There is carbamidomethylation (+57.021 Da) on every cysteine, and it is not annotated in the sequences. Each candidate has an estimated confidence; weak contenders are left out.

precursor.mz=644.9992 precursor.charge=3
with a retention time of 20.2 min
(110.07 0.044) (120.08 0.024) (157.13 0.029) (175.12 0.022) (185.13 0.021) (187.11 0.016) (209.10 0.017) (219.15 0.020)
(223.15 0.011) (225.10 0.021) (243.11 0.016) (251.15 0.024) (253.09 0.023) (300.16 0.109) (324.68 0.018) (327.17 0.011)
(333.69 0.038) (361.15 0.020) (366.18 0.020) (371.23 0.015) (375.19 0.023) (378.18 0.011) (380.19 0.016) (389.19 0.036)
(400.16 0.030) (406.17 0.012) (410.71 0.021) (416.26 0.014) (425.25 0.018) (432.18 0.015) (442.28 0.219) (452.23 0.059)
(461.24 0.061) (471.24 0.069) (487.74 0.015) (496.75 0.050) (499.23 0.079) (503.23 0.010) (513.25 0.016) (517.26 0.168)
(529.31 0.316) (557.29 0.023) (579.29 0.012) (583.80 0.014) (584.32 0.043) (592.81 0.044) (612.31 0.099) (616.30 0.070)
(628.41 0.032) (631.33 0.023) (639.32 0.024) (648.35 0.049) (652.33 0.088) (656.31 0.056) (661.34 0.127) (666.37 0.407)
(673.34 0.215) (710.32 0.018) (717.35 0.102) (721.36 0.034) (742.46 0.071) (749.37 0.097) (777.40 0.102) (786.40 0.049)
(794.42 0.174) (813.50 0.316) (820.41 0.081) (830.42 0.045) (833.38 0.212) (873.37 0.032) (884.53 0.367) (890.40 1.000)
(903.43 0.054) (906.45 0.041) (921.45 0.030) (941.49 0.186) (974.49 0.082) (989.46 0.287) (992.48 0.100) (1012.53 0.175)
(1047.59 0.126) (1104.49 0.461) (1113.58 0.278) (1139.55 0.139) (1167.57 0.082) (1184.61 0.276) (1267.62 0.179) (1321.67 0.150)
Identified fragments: 175.12 y1, 442.28 y4, 529.31 y5, 666.37 y6, 333.69 y6^2, 794.42 y7, 941.49 y8, 1012.53 y9, 1113.58 y10, 557.29 y10^2, 1184.61 y11, 592.81 y11^2, 1321.67 y12, 661.34 y12^2, 499.23 b4, 612.31 b5, 749.37 b6, 375.19 b6^2, 820.41 b7, 410.71 b7^2, 921.45 b8, 461.24 b8^2, 992.48 b9, 496.75 b9^2, 1139.55 b10, 1267.62 b11, 425.25 y4-NH3, 648.35 y6-H2O, 324.68 y6-H2O^2, 777.40 y7-NH3, 583.80 y11-H2O^2, 652.33 y12-H2O^2, 366.18 b6-H2O^2, 903.43 b8-H2O, 452.23 b8-H2O^2, 974.49 b9-H2O, 487.74 b9-H2O^2, 219.15 a2, 471.24 a4, 584.32 a5, 639.32 p-NH3^3, 209.10 int. HA, 223.15 int. HL-CO, 225.10 int. HS, 251.15 int. HL, 253.09 int. DH, 400.16 int. FDH, 503.23 int. DHLH, 110.07 imm. H, 120.08 imm. F
Best candidate: VFDHLHATAFQHSPLGR
Conf.: 0.99
Close rivals: none
Bonds covered: 11 of 16
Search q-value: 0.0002
Protein: mitochondrial processing peptidase (PPAR00522_LOCUS13793, A0A7S0V6E6)
Precursor neutral mass: 1931.976 Da
Apparently also in the isolation window: AGNYAANVIIQR, 2+, precursor 645.35. Ions: 243.11 b3, 406.17 b4, 416.26 y3, 628.41 y5, 742.46 y6, 813.50 y7, 884.53 y8, 1047.59 y9

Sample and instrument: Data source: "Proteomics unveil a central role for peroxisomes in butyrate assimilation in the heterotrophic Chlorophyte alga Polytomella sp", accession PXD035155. Taxon: Polytomella sp. SAG 198.80. Sample conditions: strain: SAG 198.80; material: cells; medium: HAP medium with acetate (1 gC/L); time: exponential growth phase. Protein cleavage by trypsin. Acquisition instrument: Q Exactive HF.